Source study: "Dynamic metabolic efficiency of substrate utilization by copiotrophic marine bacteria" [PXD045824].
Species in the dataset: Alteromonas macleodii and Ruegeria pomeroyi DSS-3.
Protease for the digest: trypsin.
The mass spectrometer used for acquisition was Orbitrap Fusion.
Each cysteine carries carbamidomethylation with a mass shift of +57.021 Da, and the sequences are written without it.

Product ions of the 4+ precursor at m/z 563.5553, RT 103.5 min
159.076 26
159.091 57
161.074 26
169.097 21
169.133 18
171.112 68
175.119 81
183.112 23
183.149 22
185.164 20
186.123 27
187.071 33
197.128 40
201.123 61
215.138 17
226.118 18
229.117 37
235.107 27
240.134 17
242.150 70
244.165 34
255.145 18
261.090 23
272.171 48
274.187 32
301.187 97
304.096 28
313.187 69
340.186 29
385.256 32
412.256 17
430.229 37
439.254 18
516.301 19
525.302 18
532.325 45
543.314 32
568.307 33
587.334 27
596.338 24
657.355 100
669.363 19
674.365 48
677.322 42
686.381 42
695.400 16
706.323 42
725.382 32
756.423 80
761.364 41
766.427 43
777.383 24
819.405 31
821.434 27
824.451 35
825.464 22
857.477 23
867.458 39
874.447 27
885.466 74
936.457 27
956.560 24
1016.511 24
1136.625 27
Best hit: AAVAVEAGKPLEVMEVNLEGPK
How sure: very high
Modified residues: none
Molecular formula: C99H167N25O32S
Monoisotopic mass: 2250.1930 Da
Precursor mass error: -0.4 ppm
Explained intensity: 34%
Backbone bonds with an ion: 13 of 21
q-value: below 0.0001
Precursor neutral mass: 2250.192 Da
Peak assignments:
  242.150 b3
  244.165 y2
  301.187 y3
  313.187 b4
  340.186 int. PLE
  412.256 b5
  430.229 y4
  439.254 int. PLEV
  525.302 y5-H2O
  543.314 y5
  657.355 y6
  669.363 b8
  756.423 y7
  867.458 y8-H2O
  885.466 y8
  1016.511 y9
  1136.625 b12